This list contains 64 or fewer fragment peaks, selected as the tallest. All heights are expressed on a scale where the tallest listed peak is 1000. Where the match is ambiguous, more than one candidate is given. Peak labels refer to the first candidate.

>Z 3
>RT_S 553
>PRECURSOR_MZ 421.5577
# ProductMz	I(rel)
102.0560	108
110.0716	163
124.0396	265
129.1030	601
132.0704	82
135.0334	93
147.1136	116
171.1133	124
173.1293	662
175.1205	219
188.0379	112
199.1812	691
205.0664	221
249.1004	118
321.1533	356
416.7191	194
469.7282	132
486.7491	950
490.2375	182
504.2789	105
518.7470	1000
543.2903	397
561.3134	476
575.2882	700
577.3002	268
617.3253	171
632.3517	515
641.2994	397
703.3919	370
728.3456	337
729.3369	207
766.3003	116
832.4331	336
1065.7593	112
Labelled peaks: 175.1205 = y1 | 561.3134 = y5 | 632.3517 = y6 | 703.3919 = y7 | 832.4331 = y8 | 416.7191 = y8^2 | 490.2375 = y9^2 | 518.7470 = y10^2 | 575.2882 = y11^2 | 486.7491 = y10-CH4SO^2 | 543.2903 = y11-CH4SO^2 | 199.1812 = a2 | 171.1133 = int(LG) | 205.0664 = int(GM[Oxidation]) | 102.0560 = imm E
Call: ILGM[Oxidation]EAAGKNSR
Confidence: very strong
Mods: oxidation on M4
Formula: C51H91N17O18S
Calculated mass: 1261.6449 Da
Mass error: +5.1 ppm
Matched intensity: 59%

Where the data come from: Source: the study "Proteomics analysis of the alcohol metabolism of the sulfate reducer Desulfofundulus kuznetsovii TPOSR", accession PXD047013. Derived from Desulfofundulus sp. TPOSR. The sample was digested using trypsin. The peptide ions were fragmented by HCD; the mass spectrometer was Orbitrap Exploris 480.